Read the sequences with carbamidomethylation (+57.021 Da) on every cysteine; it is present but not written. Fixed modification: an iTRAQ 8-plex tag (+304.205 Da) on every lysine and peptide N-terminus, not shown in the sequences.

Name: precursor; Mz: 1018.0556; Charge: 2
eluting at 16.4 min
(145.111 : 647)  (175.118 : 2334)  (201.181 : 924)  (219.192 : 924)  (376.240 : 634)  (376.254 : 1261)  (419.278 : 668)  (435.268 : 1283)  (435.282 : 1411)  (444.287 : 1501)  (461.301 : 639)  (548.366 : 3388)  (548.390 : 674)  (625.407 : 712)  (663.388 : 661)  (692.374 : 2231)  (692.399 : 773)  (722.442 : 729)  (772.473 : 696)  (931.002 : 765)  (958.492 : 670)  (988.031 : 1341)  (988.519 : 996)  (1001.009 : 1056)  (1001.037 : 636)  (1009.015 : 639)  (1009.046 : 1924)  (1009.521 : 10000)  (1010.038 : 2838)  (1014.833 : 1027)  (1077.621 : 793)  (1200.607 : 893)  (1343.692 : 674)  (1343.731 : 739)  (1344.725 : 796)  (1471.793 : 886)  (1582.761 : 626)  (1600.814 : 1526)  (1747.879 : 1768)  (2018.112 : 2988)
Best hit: RFNLAGNHEQEFLR (fairly confident, 90%)
Modified residues: only the fixed ones | Formula: C83[13C]7H139N28[15N]O25 | Precursor mass error: +13.0 ppm | Share of listed intensity explained: 47% | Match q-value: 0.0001 | Precursor neutral mass: 2034.097 Da
Fragment matches:
* 175.118 = y1+
* 435.268 = y3+
* 692.374 = y5+
* 722.442 = b3+
* 931.002 = b13++
* 958.492 = y7+
* 1009.046 = parent-H2O++
* 1009.521 = parent-NH3++
* 1077.621 = b7+
* 1343.731 = b9+
* 1344.725 = b9+ 13C
* 1471.793 = b10+
* 1600.814 = b11+
* 1747.879 = b12+

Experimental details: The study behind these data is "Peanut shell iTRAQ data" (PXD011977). Taxon: Arachis hypogaea. Experimental condition: run type: fraction series; material: shell; extract: high-pH reversed-phase peptide fraction; itraq channels: mixed treatment conditions. Protein digestion was performed with trypsin. The spectra were recorded on TripleTOF 5600.